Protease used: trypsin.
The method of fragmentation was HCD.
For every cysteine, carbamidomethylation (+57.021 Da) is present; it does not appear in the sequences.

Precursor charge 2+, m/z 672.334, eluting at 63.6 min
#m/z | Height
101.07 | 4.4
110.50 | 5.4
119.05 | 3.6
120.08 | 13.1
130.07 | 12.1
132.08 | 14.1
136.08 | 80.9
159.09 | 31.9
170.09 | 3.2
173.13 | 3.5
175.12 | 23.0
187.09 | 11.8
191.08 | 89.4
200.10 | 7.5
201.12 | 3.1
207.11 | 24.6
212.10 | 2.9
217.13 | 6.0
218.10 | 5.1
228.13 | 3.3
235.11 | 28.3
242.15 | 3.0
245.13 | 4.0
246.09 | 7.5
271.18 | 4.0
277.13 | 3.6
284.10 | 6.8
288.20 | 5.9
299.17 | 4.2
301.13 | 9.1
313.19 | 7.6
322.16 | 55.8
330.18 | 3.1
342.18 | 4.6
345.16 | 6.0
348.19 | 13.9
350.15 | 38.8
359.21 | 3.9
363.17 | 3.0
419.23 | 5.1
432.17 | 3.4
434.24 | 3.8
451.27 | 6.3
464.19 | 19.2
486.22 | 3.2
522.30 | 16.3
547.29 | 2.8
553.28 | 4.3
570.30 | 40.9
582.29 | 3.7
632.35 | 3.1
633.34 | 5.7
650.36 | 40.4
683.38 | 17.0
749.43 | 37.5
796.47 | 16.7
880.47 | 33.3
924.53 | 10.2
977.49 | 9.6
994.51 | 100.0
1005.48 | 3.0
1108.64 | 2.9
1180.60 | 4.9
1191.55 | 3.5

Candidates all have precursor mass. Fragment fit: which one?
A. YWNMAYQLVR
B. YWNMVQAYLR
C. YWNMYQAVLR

B
Count the b and y ions that match: 7 for A, 11 for B and 8 for C.

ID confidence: 0.99
Annotation: 994.51 y(8), 136.08 Imm-Y, 322.16 a(2), 650.36 y(5), 350.15 b(2), 749.43 y(6), 880.47 y(7), 159.09 Imm-W, 235.11 int AY, 207.11 int AY-CO, 175.12 y(1), 464.19 b(3), 522.30 y(4), 348.19 int AYL, 977.49 y(8)-NH3, 301.13 int WN, 200.10 int QA, 246.09 int NM, 451.27 y(3), 345.16 int NMV, 288.20 y(2), 633.34 y(5)-NH3, 218.10 int NM-CO, 1180.60 y(9), 101.07 Imm-Q, 299.17 int VQA, 271.18 y(2)-NH3, 434.24 y(3)-NH3, 582.29 y(9)-NH3^2+, 432.17 int WNM, 228.13 int VQ, 363.17 int QAY